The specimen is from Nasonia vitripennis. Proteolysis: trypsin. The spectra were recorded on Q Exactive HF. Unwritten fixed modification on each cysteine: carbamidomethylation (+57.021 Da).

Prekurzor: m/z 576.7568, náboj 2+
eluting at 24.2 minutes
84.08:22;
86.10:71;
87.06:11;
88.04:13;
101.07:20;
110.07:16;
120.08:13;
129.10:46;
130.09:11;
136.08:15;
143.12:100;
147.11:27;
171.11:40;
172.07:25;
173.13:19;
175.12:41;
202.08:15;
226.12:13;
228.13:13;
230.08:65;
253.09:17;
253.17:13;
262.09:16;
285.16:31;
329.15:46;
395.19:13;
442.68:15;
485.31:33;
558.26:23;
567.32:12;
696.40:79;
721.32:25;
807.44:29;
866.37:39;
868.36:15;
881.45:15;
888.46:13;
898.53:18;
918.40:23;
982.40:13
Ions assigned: y1 +K at 147.11 | y3 +M(ox)T at 395.19 | y4 +Y at 558.26 | y5 +Y at 721.32 | y6 +M(ox) at 868.36 | y7 +N at 982.40 | b2 +AV at 171.11 | b3 +N at 285.16 | y1-H2O at 129.10 | y1-NH3 at 130.09 | y7-CH4SO at 918.40 | a2 at 143.12 | Imm-K-NH3 at 84.08 | Imm-N at 87.06 | Imm-Y at 136.08
What it could be:
* AVNM(ox)YYM(ox)TK (99%)
Mass error: -0.1 ppm
Bonds covered: 6 of 8
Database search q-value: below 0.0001
Order taken from the database: A1-V2, M7-T8